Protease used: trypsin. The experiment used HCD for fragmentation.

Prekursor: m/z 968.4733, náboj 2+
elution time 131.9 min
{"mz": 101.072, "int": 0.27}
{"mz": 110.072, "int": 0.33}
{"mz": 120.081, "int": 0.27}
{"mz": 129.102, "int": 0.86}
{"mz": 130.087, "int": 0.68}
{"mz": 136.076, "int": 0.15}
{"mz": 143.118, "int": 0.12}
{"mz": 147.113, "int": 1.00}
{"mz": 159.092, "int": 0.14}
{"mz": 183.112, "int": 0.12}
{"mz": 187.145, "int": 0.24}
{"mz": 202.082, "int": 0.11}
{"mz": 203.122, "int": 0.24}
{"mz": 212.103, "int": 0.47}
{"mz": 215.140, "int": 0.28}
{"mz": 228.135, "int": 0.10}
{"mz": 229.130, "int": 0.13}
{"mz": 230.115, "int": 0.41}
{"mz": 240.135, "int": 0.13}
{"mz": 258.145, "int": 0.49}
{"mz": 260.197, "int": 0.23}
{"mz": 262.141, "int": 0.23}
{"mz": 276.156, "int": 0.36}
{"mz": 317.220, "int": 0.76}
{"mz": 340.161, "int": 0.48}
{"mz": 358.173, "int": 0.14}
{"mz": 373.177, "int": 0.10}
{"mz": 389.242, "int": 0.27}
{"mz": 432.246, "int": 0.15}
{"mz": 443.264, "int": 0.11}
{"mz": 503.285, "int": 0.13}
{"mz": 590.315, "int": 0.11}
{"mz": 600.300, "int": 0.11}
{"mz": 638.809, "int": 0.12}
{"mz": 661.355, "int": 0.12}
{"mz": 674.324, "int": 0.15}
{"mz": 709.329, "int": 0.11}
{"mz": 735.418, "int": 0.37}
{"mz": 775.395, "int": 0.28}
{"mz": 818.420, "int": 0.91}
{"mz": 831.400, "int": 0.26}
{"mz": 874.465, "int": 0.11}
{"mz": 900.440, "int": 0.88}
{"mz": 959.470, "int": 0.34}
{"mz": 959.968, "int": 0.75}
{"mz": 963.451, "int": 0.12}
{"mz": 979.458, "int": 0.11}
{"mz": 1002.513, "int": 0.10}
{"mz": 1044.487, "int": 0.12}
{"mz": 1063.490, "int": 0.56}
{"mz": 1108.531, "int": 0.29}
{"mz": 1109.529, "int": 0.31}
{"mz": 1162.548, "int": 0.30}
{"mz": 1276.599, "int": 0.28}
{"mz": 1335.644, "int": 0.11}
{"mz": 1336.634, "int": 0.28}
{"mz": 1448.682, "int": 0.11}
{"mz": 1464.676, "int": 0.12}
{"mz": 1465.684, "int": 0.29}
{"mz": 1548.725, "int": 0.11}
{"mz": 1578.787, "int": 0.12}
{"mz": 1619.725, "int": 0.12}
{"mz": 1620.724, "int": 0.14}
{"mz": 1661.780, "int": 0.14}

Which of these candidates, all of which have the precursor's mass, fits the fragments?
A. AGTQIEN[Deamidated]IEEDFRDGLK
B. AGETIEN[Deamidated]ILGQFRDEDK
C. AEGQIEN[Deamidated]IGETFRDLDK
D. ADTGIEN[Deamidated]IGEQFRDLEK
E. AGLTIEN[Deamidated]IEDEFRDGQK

Select A (AGTQIEN[Deamidated]IEEDFRDGLK). Looking at matched b and y ions, we get 12 for A, 4 for B, 2 for C, 3 for D and 3 for E.

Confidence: near certain
Peaks accounted for: 101.072 (a2), 120.081 (imm F), 129.102 (y1-H2O), 130.087 (y1-NH3), 147.113 (y1), 212.103 (b3-H2O), 230.115 (b3), 260.197 (y2), 317.220 (y3), 340.161 (b4-H2O), 358.173 (b4), 432.246 (y4), 600.300 (b6), 735.418 (y6), 959.470 (precursor-H2O 2+), 959.968 (precursor-H2O 2+ M+1), 1108.531 (y9), 1109.529 (y9 M+1), 1336.634 (y11), 1465.684 (y12), 1619.725 (b14), 1620.724 (b14 M+1)